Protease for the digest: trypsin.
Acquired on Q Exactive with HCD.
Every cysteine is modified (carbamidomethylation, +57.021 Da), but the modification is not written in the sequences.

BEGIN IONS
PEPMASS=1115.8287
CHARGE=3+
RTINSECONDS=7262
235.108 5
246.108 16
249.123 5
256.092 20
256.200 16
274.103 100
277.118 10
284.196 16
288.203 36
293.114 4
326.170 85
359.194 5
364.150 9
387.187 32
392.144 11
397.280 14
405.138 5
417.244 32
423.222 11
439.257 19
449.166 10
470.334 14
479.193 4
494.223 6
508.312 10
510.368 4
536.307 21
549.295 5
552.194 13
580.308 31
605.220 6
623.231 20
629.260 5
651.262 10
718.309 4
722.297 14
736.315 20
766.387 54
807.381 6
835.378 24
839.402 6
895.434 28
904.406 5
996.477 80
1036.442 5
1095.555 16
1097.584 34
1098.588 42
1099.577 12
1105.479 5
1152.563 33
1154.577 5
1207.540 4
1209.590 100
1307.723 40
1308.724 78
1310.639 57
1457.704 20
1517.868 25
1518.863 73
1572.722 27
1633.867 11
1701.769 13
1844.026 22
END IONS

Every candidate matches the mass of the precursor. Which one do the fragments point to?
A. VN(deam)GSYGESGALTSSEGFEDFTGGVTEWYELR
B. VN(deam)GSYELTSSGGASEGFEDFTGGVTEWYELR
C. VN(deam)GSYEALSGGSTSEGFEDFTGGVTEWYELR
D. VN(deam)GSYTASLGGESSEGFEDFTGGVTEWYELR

C, i.e. VN(deam)GSYEALSGGSTSEGFEDFTGGVTEWYELR.

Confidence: very likely
Peak identities: 246.108 -> internal GST | 249.123 -> internal FT | 256.092 -> internal SEG-H2O | 274.103 -> internal SEG | 277.118 -> internal FE | 288.203 -> y2 | 293.114 -> internal YE | 364.150 -> internal YEA | 387.187 -> internal GVTE | 392.144 -> internal FED | 417.244 -> y3 | 449.166 -> internal GFED | 479.193 -> internal EWY | 580.308 -> y4 | 651.262 -> b6 | 722.297 -> b7 | 766.387 -> y5 | 835.378 -> b8 | 895.434 -> y6 | 904.406 -> b9-H2O | 996.477 -> y7 | 1095.555 -> y8 | 1105.479 -> b12-H2O | 1152.563 -> y9 | 1209.590 -> y10 | 1310.639 -> y11 | 1457.704 -> y12 | 1572.722 -> y13 | 1701.769 -> y14